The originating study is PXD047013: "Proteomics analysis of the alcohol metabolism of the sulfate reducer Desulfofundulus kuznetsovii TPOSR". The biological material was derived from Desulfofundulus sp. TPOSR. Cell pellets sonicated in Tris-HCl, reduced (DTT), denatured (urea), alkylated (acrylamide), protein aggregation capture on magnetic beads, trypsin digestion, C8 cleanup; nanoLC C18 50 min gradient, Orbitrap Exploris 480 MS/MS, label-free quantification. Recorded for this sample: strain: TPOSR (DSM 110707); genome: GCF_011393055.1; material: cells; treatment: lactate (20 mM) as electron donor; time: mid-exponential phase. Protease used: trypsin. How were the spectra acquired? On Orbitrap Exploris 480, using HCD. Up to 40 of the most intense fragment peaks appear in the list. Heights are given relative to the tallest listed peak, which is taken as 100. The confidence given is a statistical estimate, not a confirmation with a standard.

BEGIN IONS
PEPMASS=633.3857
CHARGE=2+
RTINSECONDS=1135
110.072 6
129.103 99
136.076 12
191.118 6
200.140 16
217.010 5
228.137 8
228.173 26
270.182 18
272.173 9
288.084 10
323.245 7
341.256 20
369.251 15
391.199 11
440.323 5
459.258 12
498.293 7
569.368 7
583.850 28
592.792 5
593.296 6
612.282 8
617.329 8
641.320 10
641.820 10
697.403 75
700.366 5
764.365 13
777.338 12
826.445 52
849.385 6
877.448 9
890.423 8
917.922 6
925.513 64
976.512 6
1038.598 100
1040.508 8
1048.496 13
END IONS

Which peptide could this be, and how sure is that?
VKLVEPNTIPR - confident, 99%

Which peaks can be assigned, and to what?
- y2+, 272.173
- y6+, 697.403
- y7+, 826.445
- y8+, 925.513
- y9+, 1038.598
- y10++, 583.850
- b2+, 228.173
- b3+, 341.256
- b4+, 440.323
- b5+, 569.368
- b3-H2O+, 323.245

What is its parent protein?
Phenylacetate-coenzyme A ligase (GFC01_01505, A0A6N7IMY1, Desulfofundulus thermobenzoicus), residues 408 to 418 (shared; other genes: 1).

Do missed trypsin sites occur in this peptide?
1 skipped, after K2.

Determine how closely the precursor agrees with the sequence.
We calculate m/z 633.3824, so the error is +5.2 ppm.